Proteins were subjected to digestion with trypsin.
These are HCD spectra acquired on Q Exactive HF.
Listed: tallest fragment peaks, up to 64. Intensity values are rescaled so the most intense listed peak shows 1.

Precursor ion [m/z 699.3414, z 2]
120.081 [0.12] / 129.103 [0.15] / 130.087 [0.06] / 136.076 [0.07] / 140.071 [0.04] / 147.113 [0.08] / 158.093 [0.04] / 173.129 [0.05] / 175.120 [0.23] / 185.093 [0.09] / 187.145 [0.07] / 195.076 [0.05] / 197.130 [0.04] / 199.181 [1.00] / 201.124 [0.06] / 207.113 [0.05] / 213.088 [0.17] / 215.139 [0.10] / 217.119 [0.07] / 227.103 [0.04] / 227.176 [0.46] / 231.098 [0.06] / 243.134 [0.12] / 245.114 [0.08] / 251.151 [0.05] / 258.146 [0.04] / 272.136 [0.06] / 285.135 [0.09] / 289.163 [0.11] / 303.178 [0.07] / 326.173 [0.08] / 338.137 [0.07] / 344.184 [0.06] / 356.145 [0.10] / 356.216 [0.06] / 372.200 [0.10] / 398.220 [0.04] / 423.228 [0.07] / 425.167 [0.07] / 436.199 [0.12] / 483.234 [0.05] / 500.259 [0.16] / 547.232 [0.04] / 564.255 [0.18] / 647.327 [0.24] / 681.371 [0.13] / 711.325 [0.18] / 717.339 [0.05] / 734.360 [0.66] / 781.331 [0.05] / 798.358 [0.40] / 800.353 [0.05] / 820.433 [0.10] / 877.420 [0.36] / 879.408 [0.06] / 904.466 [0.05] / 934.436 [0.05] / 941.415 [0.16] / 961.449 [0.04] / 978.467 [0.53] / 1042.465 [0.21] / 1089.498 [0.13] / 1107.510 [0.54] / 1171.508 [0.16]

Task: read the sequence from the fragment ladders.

In neutral form, the 2+ precursor at m/z 699.3414 has a mass of 1396.668 Da.

y ions: C-terminus first, starting mass water plus a proton (19.018):
y1 175.120: +156.102 = R
y2 289.163: +114.043 = N
y3 436.199: +147.036 = M(+15.99)
y4 564.255: +128.056 = Q
y5 711.325: +147.070 = F
y6 798.358: +87.033 = S
y7 941.415: +143.057 = E(+14.02)
y8 1042.465: +101.050 = T
y9 1171.508: +129.043 = E
Gap from the last y ion to MH+: 226.17 = tentatively L/I + L/I

b series, read from the N-terminus, beginning at a proton (1.007):
b2 227.176: +226.169 = tentatively L/I + L/I
b3 356.216: +129.040 = E

What the steps support is {226.169}ETE[Methyl]SFQM[Oxidation]NR; they leave the rest open.

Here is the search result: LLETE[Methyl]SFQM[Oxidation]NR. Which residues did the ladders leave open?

LL weighs 226.168, for the gap of 226.169.
The peptide's calculated mass is 1396.666 Da.

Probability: 90%
Annotated peaks:
175.120	y1+ +R
289.163	y2+ +N
436.199	y3+ +M[Oxidation]
564.255	y4+ +Q
711.325	y5+ +F
798.358	y6+ +S
941.415	y7+ +E[Methyl]
1042.465	y8+ +T
1171.508	y9+ +E
227.176	b2+ +LL
356.216	b3+ +E
158.093	y1-NH3+
272.136	y2-NH3+
372.200	y3-CH4SO+
500.259	y4-CH4SO+
547.232	y4-NH3+
647.327	y5-CH4SO+
734.360	y6-CH4SO+
781.331	y6-NH3+
877.420	y7-CH4SO+
978.467	y8-CH4SO+
1107.510	y9-CH4SO+
199.181	a2+
326.173	int. LET-H2O
344.184	int. LET
120.081	imm. F